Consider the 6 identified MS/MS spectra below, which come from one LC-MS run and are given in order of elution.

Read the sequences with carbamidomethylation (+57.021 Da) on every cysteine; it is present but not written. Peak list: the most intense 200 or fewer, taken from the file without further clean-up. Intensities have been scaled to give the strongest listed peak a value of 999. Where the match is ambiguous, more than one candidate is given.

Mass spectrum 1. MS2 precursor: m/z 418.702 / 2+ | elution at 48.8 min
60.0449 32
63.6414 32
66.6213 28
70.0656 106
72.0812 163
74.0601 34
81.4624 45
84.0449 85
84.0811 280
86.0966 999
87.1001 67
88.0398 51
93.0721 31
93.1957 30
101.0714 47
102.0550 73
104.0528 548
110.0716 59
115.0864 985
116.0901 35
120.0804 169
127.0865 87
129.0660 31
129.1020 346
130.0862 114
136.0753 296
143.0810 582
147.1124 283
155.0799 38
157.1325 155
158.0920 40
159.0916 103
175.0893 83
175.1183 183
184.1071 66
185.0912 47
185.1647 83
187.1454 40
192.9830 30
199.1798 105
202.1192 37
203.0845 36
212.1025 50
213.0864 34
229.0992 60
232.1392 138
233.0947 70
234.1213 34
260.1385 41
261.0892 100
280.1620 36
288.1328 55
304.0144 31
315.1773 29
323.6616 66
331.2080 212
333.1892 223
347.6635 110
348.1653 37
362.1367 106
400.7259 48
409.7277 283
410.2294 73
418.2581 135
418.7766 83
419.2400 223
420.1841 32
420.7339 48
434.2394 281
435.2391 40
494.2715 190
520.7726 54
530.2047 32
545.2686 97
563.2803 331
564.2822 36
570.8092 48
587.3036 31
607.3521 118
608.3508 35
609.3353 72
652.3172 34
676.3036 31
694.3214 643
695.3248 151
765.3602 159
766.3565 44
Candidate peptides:
#1 AAMETWK [high, 99%]
Fragment annotation: imm(T) (74.0601); imm(E-18) (84.0449); imm(K-17) (84.0811); imm(E) (102.0550); imm(M) (104.0528); a2 (115.0864); a2 iso1 (116.0901); y1-18 (129.1020); y1-17 (130.0862); b2 (143.0810); y1 (147.1124); imm(W) (159.0916); int(AM-28) (175.0893); int(AM) (203.0845); int(ME-28) (233.0947); int(TW-28) (260.1385); int(ME) (261.0892); int(TW) (288.1328); y2 (333.1892); y5^2 (347.6635); y5^2 iso1 (348.1653); int(MET) (362.1367); y3 (434.2394); y3 iso1 (435.2391); y4-18 (545.2686); y4 (563.2803); y4 iso1 (564.2822); y5-18 (676.3036); y5 (694.3214); y5 iso1 (695.3248); y6 (765.3602); y6 iso1 (766.3565)

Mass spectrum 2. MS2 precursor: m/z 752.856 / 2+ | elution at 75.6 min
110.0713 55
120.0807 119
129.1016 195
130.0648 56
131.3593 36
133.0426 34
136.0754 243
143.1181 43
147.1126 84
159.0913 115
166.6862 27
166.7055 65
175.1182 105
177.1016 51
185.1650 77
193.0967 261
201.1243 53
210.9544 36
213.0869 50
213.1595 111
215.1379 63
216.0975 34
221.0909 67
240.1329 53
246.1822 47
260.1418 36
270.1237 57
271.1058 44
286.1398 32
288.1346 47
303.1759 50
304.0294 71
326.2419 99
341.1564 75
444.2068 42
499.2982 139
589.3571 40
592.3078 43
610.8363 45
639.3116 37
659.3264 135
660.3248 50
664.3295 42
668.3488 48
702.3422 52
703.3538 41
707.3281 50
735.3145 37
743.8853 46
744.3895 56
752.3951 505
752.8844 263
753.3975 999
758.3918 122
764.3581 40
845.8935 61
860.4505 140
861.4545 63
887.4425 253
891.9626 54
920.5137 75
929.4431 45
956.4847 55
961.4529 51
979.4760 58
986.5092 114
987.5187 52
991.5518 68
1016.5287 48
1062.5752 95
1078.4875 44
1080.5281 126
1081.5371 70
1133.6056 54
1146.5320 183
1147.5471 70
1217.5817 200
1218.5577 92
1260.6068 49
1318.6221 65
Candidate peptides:
#1 WTACVEVCPVGAR [high, 99%]
Fragment annotation: imm(C(cam)) (133.0426); imm(W) (159.0913); y1 (175.1182); a2 (260.1418); b2-18 (270.1237); b2 (288.1346); y3 (303.1759); b3-18 (341.1564); y5 (499.2982); y6 (659.3264); y6 iso1 (660.3248); y7 (758.3918); y8 (887.4425); y9 (986.5092); y9 iso1 (987.5187); y10 (1146.5320); y11 (1217.5817); y12 (1318.6221)

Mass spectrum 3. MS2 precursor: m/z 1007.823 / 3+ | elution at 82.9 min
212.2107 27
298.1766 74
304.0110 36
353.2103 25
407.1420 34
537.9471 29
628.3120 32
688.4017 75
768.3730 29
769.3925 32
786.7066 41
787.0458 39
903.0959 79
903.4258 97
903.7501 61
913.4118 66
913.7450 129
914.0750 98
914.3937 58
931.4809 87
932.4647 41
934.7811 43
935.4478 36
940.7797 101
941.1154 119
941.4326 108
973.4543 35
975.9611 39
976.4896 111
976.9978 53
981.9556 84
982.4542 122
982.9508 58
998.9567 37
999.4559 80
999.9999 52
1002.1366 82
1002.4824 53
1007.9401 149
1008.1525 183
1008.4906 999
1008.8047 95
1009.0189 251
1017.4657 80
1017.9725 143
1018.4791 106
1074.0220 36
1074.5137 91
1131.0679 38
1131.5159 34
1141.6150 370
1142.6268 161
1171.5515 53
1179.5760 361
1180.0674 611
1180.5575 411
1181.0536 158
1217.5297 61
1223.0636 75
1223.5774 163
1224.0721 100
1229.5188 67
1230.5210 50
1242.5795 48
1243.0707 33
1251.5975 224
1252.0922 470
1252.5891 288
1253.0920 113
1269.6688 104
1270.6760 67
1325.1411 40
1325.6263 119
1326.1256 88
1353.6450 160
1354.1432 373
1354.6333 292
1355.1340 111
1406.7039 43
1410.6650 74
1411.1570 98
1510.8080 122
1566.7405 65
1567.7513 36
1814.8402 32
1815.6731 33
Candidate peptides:
#1 TTIGFGSPNLAGSHDCHGAPLGADEIVATR [fairly high, 90%]
Fragment annotation: b3-18 (298.1766); y6 (688.4017); y9 (931.4809); y19-17^2 (973.4543); y19^2 (981.9556); y19^2 iso1 (982.4542); y19^2 iso2 (982.9508); p-17^3 (1002.1366); y20^2 (1017.4657); y20^2 iso1 (1017.9725); y20^2 iso2 (1018.4791); y21^2 (1074.0220); b22^2 (1074.5137); y11 (1141.6150); y11 iso1 (1142.6268); y23^2 (1179.5760); y23^2 iso1 (1180.0674); y24^2 (1223.0636); y25-18^2 (1242.5795); y25-18^2 iso1 (1243.0707); y25^2 (1251.5975); y25^2 iso1 (1252.0922); y25^2 iso2 (1252.5891); y25^2 iso3 (1253.0920); y13 (1269.6688); y13 iso1 (1270.6760); y26^2 (1325.1411); y27^2 (1353.6450); y27^2 iso1 (1354.1432); y27^2 iso2 (1354.6333); y27^2 iso3 (1355.1340); y15 (1566.7405); y15 iso1 (1567.7513)

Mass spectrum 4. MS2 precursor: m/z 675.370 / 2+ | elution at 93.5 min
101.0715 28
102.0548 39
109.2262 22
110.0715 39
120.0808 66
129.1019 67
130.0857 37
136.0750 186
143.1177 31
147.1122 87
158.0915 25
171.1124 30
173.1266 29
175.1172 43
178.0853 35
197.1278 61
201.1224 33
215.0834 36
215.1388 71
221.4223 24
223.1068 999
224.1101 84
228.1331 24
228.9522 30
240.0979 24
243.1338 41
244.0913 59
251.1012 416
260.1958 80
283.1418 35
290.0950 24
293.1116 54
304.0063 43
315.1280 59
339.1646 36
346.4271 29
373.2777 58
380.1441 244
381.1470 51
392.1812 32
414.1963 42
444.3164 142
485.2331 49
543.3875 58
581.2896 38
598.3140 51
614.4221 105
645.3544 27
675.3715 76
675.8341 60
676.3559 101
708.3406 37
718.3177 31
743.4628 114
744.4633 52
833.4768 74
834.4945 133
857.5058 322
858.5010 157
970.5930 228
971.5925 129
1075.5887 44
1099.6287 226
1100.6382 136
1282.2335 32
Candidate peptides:
#1 SYEINEAVALLK [high, 99%]
Fragment annotation: imm(E) (102.0548); y1-18 (129.1019); y1-17 (130.0857); imm(Y) (136.0750); int(AV-28) (143.1177); y1 (147.1122); int(AV) (171.1124); int(EI-28) (215.1388); a2 (223.1068); a2 iso1 (224.1101); int(IN) (228.1331); int(EI) (243.1338); int(NE) (244.0913); b2 (251.1012); y2 (260.1958); int(YE) (293.1116); int(NEA) (315.1280); y3 (373.2777); b3 (380.1441); b3 iso1 (381.1470); int(NEAV) (414.1963); y4 (444.3164); y5 (543.3875); y6 (614.4221); p^2 (675.3715); y7 (743.4628); y7 iso1 (744.4633); y8 (857.5058); y9 (970.5930); y9 iso1 (971.5925); y10 (1099.6287); y10 iso1 (1100.6382)

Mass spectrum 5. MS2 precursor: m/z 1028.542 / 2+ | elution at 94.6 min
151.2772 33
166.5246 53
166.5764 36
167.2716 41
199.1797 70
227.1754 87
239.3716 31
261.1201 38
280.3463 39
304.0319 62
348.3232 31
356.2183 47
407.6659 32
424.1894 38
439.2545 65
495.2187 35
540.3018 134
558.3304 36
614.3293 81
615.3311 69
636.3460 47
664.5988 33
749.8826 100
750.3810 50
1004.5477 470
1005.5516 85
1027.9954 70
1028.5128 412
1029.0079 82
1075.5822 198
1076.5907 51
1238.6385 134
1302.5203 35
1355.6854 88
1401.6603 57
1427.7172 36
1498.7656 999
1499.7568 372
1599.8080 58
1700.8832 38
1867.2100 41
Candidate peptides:
#1 LIETTPYYAPATVAGGIYR [fairly high, 90%]
Fragment annotation: a2 (199.1797); b2 (227.1754); int(PY) (261.1201); b3 (356.2183); b4-18 (439.2545); int(PYYA) (495.2187); b5-18 (540.3018); y6 (636.3460); y14^2 (749.8826); y14^2 iso1 (750.3810); y10 (1004.5477); y10 iso1 (1005.5516); y11 (1075.5822); y11 iso1 (1076.5907); y12 (1238.6385); y14 (1498.7656); y14 iso1 (1499.7568); y15 (1599.8080); y16 (1700.8832)

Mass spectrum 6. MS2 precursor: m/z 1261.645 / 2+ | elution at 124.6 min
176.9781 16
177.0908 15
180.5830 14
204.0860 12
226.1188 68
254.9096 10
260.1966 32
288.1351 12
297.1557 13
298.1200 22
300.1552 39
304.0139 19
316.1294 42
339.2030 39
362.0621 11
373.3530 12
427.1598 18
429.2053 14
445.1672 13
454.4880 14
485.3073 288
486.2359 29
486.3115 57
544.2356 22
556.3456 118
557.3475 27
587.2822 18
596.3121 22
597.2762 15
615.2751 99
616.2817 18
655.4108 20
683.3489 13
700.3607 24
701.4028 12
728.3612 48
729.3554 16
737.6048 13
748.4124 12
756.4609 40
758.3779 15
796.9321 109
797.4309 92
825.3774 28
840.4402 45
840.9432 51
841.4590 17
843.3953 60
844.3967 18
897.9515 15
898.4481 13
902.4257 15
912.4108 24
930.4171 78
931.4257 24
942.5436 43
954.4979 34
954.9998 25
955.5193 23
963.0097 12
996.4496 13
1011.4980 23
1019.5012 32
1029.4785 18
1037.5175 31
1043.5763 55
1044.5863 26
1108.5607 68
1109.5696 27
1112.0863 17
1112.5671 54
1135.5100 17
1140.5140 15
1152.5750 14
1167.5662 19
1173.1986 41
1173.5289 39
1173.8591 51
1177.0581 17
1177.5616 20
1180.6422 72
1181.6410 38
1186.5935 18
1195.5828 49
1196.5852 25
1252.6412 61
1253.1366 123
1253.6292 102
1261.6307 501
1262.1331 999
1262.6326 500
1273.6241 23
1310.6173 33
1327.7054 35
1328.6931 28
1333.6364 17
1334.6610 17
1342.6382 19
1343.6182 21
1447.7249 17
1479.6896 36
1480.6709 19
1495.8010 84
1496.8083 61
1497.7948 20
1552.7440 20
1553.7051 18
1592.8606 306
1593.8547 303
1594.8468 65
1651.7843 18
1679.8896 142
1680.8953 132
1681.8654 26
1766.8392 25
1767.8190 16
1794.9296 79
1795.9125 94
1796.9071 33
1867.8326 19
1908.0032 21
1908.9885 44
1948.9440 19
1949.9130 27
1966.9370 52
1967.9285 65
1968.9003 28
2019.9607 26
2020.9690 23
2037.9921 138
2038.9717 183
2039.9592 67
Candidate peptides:
#1 GLEWELDSPPAFHTWTVAPQIK [high, 99%]
Fragment annotation: int(PQ) (226.1188); y2 (260.1966); int(TW) (288.1351); int(APQ) (297.1557); int(EW-18) (298.1200); b3 (300.1552); int(EW) (316.1294); int(PQI) (339.2030); y4 (485.3073); b4 (486.2359); y4 iso1 (486.3115); y5 (556.3456); y5 iso1 (557.3475); a5 (587.2822); b5-18 (597.2762); b5 (615.2751); b5 iso1 (616.2817); y6 (655.4108); b6 (728.3612); y13^2 (748.4124); y7 (756.4609); y14^2 (796.9321); y14^2 iso1 (797.4309); b7-18 (825.3774); y15^2 (840.4402); y15^2 iso1 (840.9432); b7 (843.3953); b7 iso1 (844.3967); y16^2 (897.9515); y16^2 iso1 (898.4481); a8 (902.4257); b8-18 (912.4108); b8 (930.4171); b8 iso1 (931.4257); y8 (942.5436); y17^2 (954.4979); y17^2 iso1 (954.9998); b18^2 (1019.5012); y9 (1043.5763); y9 iso1 (1044.5863); y19^2 (1112.0863); y20-18^2 (1167.5662); y10 (1180.6422); y10 iso1 (1181.6410); b11 (1195.5828); b11 iso1 (1196.5852); p-18^2 (1252.6412); p-17^2 (1253.1366); p-17^2 iso1 (1253.6292); p^2 (1261.6307); p^2 iso1 (1262.1331); p^2 iso2 (1262.6326); y11 (1327.7054); b12 (1342.6382); b13 (1479.6896); y13 (1495.8010); y13 iso1 (1496.8083); y14 (1592.8606); y14 iso1 (1593.8547); y14 iso2 (1594.8468); y15 (1679.8896); y15 iso1 (1680.8953); b15 (1766.8392); y16 (1794.9296); b16 (1867.8326); y17 (1908.0032); b17-18 (1948.9440); b17 (1966.9370); b17 iso1 (1967.9285); b18-18 (2019.9607); b18-18 iso1 (2020.9690); b18 (2037.9921)

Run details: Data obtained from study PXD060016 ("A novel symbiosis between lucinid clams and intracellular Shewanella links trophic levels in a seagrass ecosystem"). Gill proteins extracted in SDT buffer and digested with trypsin by FASP; 800 ng of peptides separated on a 75 cm C18 column with a 140 min gradient; Q Exactive HF data-dependent top-15 HCD acquisition. The sample: organism: Loripes orbiculatus with symbionts (Candidatus Thiodiazotropha taylori, Shewanella sp.); material: gill tissue; setting: intertidal seagrass sediment. The proteins underwent trypsin digestion. Instrument: Q Exactive HF; fragmentation: HCD.